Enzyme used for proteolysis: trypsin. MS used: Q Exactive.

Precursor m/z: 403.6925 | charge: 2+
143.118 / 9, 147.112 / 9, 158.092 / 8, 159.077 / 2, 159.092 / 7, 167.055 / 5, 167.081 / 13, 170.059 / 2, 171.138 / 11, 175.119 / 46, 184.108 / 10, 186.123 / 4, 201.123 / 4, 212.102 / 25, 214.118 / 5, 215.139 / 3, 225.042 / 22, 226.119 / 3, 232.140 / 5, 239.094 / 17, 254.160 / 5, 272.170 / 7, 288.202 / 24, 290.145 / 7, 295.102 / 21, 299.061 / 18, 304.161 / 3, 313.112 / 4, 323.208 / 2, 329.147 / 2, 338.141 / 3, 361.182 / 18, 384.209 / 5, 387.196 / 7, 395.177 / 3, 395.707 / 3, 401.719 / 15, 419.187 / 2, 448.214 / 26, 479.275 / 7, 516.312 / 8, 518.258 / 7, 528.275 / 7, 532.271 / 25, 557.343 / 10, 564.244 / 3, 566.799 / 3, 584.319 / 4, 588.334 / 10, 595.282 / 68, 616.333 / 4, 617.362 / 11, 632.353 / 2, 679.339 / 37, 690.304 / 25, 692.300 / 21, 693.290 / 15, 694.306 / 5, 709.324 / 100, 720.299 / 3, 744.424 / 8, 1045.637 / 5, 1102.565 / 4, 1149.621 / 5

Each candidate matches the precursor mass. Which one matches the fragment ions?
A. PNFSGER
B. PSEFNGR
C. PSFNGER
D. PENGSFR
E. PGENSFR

The answer is A.

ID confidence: 0.99
Labelled peaks: 175.12 [y1], 304.16 [y2], 361.18 [y3], 448.21 [y4], 595.28 [y5], 709.32 [y6], 212.10 [b2], 158.09 [y1-NH3], 692.30 [y6-NH3], 184.11 [a2], 395.18 [parent-NH3^2+]